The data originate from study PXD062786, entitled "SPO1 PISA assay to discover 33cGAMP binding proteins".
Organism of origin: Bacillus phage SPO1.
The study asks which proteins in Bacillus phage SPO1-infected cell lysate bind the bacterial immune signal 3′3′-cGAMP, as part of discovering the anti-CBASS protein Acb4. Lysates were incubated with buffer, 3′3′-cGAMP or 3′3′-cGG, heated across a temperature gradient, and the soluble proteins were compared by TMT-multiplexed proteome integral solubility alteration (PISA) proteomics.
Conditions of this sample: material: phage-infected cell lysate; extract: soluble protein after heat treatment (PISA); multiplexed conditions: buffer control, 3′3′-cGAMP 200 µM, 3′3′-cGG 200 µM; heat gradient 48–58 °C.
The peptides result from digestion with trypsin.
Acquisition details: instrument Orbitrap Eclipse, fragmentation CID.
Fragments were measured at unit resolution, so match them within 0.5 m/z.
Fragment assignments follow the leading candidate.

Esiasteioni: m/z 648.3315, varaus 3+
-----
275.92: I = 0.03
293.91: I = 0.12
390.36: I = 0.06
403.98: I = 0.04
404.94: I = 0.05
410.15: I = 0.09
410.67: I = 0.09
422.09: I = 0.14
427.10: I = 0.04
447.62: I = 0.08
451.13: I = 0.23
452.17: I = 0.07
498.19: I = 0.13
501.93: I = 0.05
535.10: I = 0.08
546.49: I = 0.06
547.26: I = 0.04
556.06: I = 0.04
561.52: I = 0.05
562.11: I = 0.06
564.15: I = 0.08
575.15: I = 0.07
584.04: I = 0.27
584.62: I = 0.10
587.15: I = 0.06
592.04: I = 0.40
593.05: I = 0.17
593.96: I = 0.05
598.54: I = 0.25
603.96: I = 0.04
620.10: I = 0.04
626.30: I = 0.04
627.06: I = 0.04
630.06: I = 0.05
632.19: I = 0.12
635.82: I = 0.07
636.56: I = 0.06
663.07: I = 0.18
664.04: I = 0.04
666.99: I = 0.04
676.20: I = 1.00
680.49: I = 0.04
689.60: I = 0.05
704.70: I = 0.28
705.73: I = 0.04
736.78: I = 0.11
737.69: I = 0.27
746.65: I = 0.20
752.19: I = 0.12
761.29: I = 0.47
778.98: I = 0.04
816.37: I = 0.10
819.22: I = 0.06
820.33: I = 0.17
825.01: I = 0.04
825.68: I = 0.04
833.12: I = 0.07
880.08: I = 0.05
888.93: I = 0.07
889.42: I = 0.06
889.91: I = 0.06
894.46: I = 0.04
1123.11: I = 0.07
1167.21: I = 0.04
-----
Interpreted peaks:
- y2 +QF, 293.91
- y3 +Q, 422.09
- y4 +I, 535.10
- y5 +G, 592.04
- y6 +A, 663.07
- b6, 894.46
- b6(2+), 447.62
- b7(2+) +T, 498.19
- b9(2+) +DG, 584.04
- b11(2+) +LA, 676.20
- b12(2+) +G, 704.70
- b13(2+) +I, 761.29
- b15(2+) +QQ, 889.42
- y2-H2O, 275.92
- y3-H2O, 403.98
- b13-H2O(2+), 752.19
- b14-H2O(2+) or y8-NH3, 816.37
- y5 13C, 593.05
- y6 13C, 664.04
Candidate: [+304.2071]-AAFNADTDGLAGIQQF (99%)
PTMs: a TMTpro tag on the N-terminus
Elemental formula: C80[13C]7H132N20[15N]2O28
Error: -1.6 ppm
Explained intensity: 52%
Cleavages seen: 9 of 15
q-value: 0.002
Peptide ends: one end was not made by the enzyme
Order not shown by the fragments: A1-D6, D8-G9